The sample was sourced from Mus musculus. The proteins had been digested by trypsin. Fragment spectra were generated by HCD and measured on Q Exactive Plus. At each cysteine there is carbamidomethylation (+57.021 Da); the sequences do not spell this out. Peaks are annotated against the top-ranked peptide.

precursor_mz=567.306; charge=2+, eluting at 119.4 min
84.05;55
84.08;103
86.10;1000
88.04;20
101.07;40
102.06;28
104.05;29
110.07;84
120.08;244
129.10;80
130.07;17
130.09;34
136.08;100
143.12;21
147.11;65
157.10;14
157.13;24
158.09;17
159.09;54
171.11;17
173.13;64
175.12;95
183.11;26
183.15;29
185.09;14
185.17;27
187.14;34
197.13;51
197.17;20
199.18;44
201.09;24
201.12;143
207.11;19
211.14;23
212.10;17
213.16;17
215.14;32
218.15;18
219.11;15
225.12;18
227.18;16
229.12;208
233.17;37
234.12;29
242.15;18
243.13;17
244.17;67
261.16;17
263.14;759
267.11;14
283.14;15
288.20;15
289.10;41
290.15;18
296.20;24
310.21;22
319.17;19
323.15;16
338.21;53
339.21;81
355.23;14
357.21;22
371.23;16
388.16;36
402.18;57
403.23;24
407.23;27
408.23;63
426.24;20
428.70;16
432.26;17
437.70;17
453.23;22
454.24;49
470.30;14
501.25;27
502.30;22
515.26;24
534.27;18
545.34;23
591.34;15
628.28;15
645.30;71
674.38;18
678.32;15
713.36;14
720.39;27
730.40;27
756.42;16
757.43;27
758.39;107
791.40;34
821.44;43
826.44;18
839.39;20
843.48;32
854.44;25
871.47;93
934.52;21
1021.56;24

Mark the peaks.
mz,ion
263.14,y_2 +PF
357.21,b_3 +KEV
645.30,b_5 +CQ
323.15,b_5(2+)
758.39,b_6 +L
871.47,b_7 +L
628.28,b_5-NH3
854.44,b_7-NH3
183.15,int(LP-CO)
199.18,int(LL-CO)
201.12,int(EV-CO)
211.14,int(LP)
227.18,int(LL)
229.12,int(EV)
242.15,int(QL)
289.10,int(CQ)
355.23,int(QLL)
388.16,int(VCQ)
402.18,int(CQL)
501.25,int(VCQL)
515.26,int(CQLL)
84.05,imm(E-H2O)
84.08,imm(K-NH3)
86.10,imm(L/I)
101.07,imm(Q)
102.06,imm(E)
120.08,imm(F)

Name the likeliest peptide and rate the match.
{"KEVCQLLPF": "probable"}

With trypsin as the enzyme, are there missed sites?
1 found, after K1.

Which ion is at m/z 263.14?
m/z 263.14 is due to y_2, that is, the last 2 residues (PF), charge 1+.

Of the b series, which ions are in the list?
b3, b5, b6 and b7.

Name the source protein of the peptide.
Neurochondrin (Ncdn, Q9Z0E0), residues 412 to 420.